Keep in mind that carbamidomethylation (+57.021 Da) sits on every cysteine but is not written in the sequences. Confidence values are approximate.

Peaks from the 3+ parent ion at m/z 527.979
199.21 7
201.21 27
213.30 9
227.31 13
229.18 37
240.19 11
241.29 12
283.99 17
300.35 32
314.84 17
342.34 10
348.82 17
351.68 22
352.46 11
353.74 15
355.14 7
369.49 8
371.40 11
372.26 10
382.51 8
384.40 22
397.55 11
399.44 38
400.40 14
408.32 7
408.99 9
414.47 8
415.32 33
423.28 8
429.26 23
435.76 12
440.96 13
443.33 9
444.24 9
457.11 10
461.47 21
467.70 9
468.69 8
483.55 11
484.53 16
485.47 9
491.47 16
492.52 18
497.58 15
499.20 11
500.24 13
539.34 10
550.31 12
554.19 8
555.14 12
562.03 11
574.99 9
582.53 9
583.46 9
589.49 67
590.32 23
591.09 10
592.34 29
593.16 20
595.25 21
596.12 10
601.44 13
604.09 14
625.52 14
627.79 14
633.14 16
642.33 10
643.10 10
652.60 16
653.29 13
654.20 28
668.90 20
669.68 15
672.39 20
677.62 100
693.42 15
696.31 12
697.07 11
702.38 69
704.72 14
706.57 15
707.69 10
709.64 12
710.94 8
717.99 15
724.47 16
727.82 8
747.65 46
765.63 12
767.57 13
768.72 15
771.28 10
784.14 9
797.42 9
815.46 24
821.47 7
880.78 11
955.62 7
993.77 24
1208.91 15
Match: DLAVLALAIIKQGEQ (99%)
Modifications: none; Monoisotopic mass: 1580.9138 Da; Backbone bonds with an ion: 11 of 14; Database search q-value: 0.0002; From protein: Small ribosomal subunit protein eS6A (rps601, P05752)
Peak annotations: {"y13²⁺": 677.62, "y6": 702.38, "y5": 589.49, "b4": 399.44, "b2": 229.18, "b3": 300.35, "b13²⁺": 654.20, "a2": 201.21, "b10": 993.77, "y7": 815.46, "y5+i": 590.32, "b8²⁺": 384.40, "y4": 461.47, "b7²⁺": 348.82, "b10²⁺": 497.58, "b4+i": 400.40, "b12²⁺": 625.52, "b9²⁺": 440.96, "b8": 767.57, "b9": 880.78, "y12²⁺": 642.33, "b6": 583.46, "y7²⁺": 408.32}

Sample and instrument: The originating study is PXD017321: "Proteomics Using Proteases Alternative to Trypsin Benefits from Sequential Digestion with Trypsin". organism=Schizosaccharomyces pombe OY26. Recorded for this sample: strain: oy26; material: whole cell lysate; extract: in-gel digest with AspN. Digestion enzyme: Asp-N. Fragmentation by CID; spectra measured on LTQ Orbitrap Elite. Fragment m/z values are accurate only to about 0.5.